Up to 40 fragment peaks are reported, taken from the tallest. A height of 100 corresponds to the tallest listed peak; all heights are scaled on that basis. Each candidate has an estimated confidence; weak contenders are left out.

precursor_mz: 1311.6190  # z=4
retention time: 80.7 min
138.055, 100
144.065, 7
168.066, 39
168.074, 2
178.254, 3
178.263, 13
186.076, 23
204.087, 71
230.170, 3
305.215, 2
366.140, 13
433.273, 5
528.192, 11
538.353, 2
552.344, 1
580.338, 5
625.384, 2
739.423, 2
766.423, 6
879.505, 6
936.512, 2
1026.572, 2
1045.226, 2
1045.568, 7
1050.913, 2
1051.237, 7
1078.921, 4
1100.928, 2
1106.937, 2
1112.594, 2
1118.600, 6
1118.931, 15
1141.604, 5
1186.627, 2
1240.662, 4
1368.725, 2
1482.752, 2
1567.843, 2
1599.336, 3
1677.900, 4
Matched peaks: 538.35 is y2, 625.38 is y3, 739.42 is y4, 433.27 is b1, 580.34 is b2, 766.42 is b3, 879.51 is b4, 1026.57 is b5, 1141.60 is b6, 1240.66 is b7, 1368.73 is b8, 1482.75 is b9, 552.34 is a2, 138.06 is HexNAc fragment, 144.07 is HexNAc fragment, 168.07 is HexNAc-2H2O, 186.08 is HexNAc-H2O, 204.09 is HexNAc, 366.14 is HexHexNAc, 528.19 is Hex2HexNAc, 1050.91 is Y0^3+, 1118.60 is Y1^3+, 305.22 is intact tag, 1118.93 is Y1^3+ iso1
Best candidate: [TMTpro]-QFWIFDVQNPDDVAK[TMTpro]NSSK[TMTpro] with an N-glycan of about 2093 Da, composition not settled
Chance of being right: 90%
Measured neutral mass: 5242.447 Da

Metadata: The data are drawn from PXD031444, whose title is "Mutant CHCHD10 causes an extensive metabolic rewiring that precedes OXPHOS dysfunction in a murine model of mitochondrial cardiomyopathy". Organism: Mus musculus. The sample: material: heart. For digestion, trypsin was used. Fragment spectra were generated by HCD and measured on Orbitrap Fusion Lumos.